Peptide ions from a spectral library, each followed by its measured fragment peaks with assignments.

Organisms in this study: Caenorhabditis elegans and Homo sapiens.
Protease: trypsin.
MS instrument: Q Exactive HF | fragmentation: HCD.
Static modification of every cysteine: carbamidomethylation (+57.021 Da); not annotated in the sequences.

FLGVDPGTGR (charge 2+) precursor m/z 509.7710
487.262:999 (y(5)+)
86.097:929 (Imm-L/I)
120.081:801 (Imm-F)
233.165:616 (a(2)+)
758.377:259 (y(8)+)
396.224:197
129.103:192
261.160:190 (b(2)+)
72.082:189 (Imm-V)
157.133:177
215.138:171
136.076:156
175.120:154 (y(1)+)
201.123:152
187.144:139
211.145:132
110.072:125
102.056:118
147.113:108
183.150:104
84.045:104
130.086:94
318.182:89 (b(3)+)
197.129:87
302.712:87
84.082:82
602.292:81 (y(6)+)
173.093:81
658.855:74
213.088:71 (DP internal)
272.170:71
169.134:69
171.113:68 (LG internal)
101.071:67
185.092:66 (DP-CO internal)
201.087:64
470.232:61 (y(5)-NH3+)
295.165:56
394.246:50
173.130:49
Conf.: 98%

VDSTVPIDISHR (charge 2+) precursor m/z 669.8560
837.459:999 (y(7)+)
120.081:391
385.172:328 (b(4)-H2O+)
175.119:321 (y(1)+)
288.113:316
147.113:302
276.113:302
136.076:297
129.102:281
215.103:227 (b(2)+)
173.129:220
419.233:209 (y(7)++)
110.072:204 (Imm-H)
201.123:186
367.161:179
101.071:176
512.298:173 (y(4)+)
237.123:160
246.127:154
187.108:135 (a(2)+)
316.107:134
130.087:133
286.103:116
283.144:115
102.056:113
171.076:101
183.114:96
403.182:95 (b(4)+)
800.399:93
627.325:92 (y(5)+)
244.095:92
197.129:90
936.533:87 (y(8)+)
183.149:83
258.145:82
169.097:79
200.140:77
892.401:76
401.199:76
143.118:75
Conf.: 99%